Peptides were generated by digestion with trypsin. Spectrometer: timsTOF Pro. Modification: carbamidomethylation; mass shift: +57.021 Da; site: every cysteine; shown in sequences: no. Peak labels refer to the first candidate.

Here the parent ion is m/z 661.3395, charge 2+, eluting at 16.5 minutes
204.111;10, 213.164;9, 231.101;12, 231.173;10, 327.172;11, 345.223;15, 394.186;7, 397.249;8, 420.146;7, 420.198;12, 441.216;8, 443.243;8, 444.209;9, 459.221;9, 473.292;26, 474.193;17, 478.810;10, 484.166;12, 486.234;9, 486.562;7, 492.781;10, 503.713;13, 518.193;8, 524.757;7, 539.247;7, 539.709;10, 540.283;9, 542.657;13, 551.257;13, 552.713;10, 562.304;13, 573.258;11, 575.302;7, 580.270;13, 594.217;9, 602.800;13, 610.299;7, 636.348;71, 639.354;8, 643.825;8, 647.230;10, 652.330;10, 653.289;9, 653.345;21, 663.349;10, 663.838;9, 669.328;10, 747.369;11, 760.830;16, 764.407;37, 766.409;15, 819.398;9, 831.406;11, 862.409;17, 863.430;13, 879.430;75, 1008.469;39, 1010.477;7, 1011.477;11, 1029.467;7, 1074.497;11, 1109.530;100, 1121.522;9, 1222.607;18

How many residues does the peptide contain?
A total of 11 residues.

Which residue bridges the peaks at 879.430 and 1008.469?
Observed 129.039, residue mass 129.043, matched to glutamate (E).

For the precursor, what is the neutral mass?
1320.664 Da, obtained as 2 × (m/z − 1.00728).

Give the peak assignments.
y3 345.223; y4 473.292; y5 636.348; y6 764.407; y7 879.430; y8 1008.469; y9 1109.530; y10 1222.607; b4 443.243; y6-NH3 747.369; y7-NH3 862.409; y10-H2O^2+ 602.800; precursor-H2O^2+ 652.330

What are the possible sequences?
VLTEDQYQAVR (confidence 0.99)

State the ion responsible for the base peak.
The identity of the m/z 1109.530 peak is y9: the last 9 residues (TEDQYQAVR), charge 1+.

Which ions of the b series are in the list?
b4.

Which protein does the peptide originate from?
Apoptosis-associated speck-like protein containing a CARD (JEQ12_012549, A0A6P3EGG6), residues 141 to 151.